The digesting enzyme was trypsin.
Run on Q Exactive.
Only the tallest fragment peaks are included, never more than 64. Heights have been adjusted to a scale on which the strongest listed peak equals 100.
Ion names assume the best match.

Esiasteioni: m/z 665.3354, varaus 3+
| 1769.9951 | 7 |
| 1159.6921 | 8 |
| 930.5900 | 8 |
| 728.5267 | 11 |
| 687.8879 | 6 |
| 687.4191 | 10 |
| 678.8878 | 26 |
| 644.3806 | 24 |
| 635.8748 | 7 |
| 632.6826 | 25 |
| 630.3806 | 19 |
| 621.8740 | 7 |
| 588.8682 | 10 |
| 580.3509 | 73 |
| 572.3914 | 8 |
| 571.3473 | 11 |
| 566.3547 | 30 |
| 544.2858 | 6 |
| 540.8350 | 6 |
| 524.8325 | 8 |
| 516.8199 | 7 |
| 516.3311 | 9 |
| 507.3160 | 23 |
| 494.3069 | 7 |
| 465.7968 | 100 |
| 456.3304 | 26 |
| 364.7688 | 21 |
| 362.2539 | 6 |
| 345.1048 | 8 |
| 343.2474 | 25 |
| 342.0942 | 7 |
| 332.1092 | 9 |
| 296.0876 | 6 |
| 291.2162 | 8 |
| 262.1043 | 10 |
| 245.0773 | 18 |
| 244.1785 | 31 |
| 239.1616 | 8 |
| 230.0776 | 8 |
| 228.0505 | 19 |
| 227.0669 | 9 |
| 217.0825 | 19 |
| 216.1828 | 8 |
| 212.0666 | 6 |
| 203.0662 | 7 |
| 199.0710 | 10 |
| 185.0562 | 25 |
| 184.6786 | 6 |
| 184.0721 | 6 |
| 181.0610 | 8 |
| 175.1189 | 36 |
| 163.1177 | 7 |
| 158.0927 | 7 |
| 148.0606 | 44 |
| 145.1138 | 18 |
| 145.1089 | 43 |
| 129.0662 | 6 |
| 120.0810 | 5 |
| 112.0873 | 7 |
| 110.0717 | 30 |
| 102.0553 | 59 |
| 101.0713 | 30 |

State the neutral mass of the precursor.
Computed: 1992.984 Da. Method: (m/z − 1.00728) × 3.

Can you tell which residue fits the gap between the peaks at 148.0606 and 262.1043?
It works out to 114.0437, which fits asparagine (N) (residue mass 114.0429).

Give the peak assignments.
101.07: immonium Q, 102.06: immonium E, 145.11: intact tag, 148.06: y1, 185.06: SD-H2O internal, 199.07: DT-H2O internal, 203.07: SD internal, 216.18: a1, 217.08: DT internal, 230.08: DN internal, 244.18: b1, 245.08: y2-NH3, 262.10: y2, 332.11: SED internal, 343.25: b2, 364.77: b4(2+), 456.33: b3, 465.80: b6(2+), 507.32: b7-H2O(2+), 571.35: b8-H2O(2+), 572.39: VLK[+144.1021]S internal, 580.35: b8(2+), 635.87: b9-NH3(2+), 644.38: b9(2+), 678.89: b10-H2O(2+), 687.89: b10(2+), 728.53: b4, 930.59: b6, 1159.69: b8

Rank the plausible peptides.
[+144.1021]-VVLK[+144.1021]SDTQQSEDNNE
Match probability: 99%
Alternative assignments: none found

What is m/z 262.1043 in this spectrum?
That peak, m/z 262.1043, is y2: the last 2 residues (NE), charge 1+.